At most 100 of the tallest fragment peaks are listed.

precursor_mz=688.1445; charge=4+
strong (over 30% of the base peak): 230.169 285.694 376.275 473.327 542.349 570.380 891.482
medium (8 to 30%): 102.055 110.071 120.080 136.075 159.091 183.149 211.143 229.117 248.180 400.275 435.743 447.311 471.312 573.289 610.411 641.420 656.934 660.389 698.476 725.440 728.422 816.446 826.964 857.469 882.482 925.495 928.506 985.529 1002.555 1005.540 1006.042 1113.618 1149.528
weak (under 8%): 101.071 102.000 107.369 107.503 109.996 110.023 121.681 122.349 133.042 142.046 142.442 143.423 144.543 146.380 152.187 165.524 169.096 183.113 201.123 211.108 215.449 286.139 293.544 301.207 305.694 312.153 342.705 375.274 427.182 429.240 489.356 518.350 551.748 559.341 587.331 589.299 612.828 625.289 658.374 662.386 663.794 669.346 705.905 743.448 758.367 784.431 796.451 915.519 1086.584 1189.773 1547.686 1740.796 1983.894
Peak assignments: 376.28 y1 | 473.33 y2 | 570.38 y3 | 285.69 y3++ | 641.42 y4 | 1113.62 b9 | 662.39 b11++ | 705.91 b12++ | 826.96 b14++ | 891.48 b15++ | 1005.54 b17++ | 882.48 b15-H2O++ | 669.35 internal PLSIEE | 102.06 imm(E) | 159.09 imm(W) | 230.17 intact tag | 1006.04 b17++ iso1
ID: AAVAWEAGK[+229.1629]PLSIEEVEVAPPK[+229.1629] (probable)
Elemental formula: C121[13C]8H207N27[15N]2O36 | Mass error: +0.8 ppm | Backbone bonds with an ion: 10 of 21 | Protein: S-(hydroxymethyl)glutathione dehydrogenase (ADH5, A0ABI7ZZ88) | Position in protein: 10-31 | Protein's organism: Felis catus | Measured neutral mass: 2748.549 Da | Order not shown by the fragments: A1-K9, P10-L11, I13-E14, V16-E17

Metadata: The analysed material came from Felis catus. Experimental condition: material: kidney cortex. The digesting enzyme was trypsin. Spectra from Orbitrap Fusion Lumos.